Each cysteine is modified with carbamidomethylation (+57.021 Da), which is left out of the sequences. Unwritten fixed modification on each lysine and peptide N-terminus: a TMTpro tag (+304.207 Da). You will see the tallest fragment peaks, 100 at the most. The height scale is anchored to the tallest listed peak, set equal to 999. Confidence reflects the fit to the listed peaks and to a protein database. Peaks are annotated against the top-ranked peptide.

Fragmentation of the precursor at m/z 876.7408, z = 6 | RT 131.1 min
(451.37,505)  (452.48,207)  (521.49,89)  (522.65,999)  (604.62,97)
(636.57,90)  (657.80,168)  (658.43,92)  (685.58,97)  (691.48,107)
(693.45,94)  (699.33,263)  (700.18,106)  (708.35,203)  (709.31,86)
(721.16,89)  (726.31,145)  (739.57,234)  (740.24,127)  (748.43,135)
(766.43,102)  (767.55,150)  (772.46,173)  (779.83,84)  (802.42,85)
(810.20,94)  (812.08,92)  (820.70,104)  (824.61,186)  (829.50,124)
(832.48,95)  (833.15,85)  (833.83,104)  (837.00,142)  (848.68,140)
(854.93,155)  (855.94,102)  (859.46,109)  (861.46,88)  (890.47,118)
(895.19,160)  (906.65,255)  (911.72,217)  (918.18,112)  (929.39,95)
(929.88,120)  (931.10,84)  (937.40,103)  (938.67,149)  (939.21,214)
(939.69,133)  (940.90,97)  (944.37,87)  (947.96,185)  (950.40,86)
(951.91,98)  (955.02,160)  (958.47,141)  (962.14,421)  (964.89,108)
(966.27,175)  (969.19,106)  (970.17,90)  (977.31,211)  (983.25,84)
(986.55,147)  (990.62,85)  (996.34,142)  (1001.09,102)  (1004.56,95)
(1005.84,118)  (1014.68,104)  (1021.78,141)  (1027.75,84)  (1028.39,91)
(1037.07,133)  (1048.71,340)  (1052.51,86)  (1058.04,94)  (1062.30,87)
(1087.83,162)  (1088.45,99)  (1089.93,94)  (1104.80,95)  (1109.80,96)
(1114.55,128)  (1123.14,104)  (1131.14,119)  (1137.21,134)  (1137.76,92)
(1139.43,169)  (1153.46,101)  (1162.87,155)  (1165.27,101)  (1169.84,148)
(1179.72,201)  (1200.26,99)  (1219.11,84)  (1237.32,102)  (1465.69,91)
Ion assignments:
451.37  y1 +K
522.65  y2 +A
685.58  y3 +Y
772.46  y4 +S
1014.68  y6 +EL
1048.71  b12(2+)
1179.72  b14(2+) +FD
1052.51  b6-H2O
452.48  y1 iso1
Sequences that fit: {"TCNCETEDYGEKFDENDVITCFANFETDEVELSYAK": "60%", "none of these": "40%"}

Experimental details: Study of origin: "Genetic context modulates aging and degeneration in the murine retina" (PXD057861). Species: Mus musculus. Sample conditions: material: retina; mixed conditions: nine mouse strains at 4, 12 and 18 months, both sexes, plus pooled carrier channel. The proteins had been digested by trypsin. Fragmentation was carried out by CID, with Orbitrap Eclipse as the instrument. The fragment scans are low resolution (about ±0.5 m/z).